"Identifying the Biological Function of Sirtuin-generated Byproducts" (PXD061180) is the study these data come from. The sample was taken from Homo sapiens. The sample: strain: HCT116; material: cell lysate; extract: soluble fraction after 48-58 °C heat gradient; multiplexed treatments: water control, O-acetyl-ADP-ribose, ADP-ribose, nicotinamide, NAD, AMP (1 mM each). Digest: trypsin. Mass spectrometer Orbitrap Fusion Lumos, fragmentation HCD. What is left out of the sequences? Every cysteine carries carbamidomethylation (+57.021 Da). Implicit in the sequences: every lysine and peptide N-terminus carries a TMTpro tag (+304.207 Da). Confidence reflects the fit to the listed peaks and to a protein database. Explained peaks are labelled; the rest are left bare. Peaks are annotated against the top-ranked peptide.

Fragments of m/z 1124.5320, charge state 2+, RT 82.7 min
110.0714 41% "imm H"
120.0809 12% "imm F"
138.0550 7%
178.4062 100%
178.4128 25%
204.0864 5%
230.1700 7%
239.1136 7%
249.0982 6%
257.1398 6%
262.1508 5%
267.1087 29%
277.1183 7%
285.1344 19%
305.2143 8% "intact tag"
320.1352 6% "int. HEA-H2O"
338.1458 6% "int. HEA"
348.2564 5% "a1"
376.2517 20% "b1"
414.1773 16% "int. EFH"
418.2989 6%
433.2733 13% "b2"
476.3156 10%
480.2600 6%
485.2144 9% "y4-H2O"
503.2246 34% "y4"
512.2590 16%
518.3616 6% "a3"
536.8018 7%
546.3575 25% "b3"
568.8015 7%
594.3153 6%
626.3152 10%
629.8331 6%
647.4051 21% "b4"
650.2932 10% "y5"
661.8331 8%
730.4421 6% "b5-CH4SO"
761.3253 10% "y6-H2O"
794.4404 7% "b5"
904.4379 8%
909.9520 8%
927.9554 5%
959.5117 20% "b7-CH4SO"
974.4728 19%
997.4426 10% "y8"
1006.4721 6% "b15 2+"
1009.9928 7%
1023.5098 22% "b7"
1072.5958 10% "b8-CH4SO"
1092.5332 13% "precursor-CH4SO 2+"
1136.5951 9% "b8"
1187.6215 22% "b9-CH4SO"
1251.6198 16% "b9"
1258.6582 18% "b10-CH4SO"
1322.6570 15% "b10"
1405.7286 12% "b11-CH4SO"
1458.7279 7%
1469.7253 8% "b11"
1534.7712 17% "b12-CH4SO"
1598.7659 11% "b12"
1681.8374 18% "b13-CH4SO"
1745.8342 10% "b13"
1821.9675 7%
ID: AGLTM(+15.99)NDIDAFEFHEAF (prob. 0.99)
Chemical formula: C95[13C]7H147N21[15N]2O32S
Intensity explained: 57%
Bond coverage: 13 of 16
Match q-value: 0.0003
Specificity: one end was not made by the enzyme
Residues the ladder does not order: N6-D7, H14-E15, A16-F17